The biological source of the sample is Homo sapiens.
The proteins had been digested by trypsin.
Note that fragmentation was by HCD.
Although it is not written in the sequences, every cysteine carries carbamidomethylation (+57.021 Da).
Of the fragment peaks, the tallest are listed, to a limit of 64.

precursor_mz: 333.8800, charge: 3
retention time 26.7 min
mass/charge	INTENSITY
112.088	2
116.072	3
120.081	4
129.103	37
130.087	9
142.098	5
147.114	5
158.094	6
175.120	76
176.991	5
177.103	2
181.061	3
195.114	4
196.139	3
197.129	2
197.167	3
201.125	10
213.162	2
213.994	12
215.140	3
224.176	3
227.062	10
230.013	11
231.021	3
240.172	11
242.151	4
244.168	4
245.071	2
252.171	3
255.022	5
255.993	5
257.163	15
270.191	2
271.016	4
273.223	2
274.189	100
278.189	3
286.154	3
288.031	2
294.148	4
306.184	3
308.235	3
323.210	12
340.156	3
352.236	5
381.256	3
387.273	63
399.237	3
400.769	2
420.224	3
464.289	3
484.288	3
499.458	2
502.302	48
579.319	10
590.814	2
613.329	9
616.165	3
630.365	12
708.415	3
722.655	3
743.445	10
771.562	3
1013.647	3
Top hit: KKLQDLVR (leaning) or KKIQDIVR (doubtful)
Identified fragments for the leading candidate:
- 112.088: imm. R-NH3
- 129.103: b2 2+
- 158.094: y1-NH3
- 175.120: y1
- 213.162: LV internal
- 240.172: b2-NH3
- 242.151: LQ internal
- 257.163: y2-NH3
- 274.189: y2
- 387.273: y3
- 484.288: y4-H2O
- 502.302: y4
- 613.329: y5-NH3
- 630.365: y5
- 743.445: y6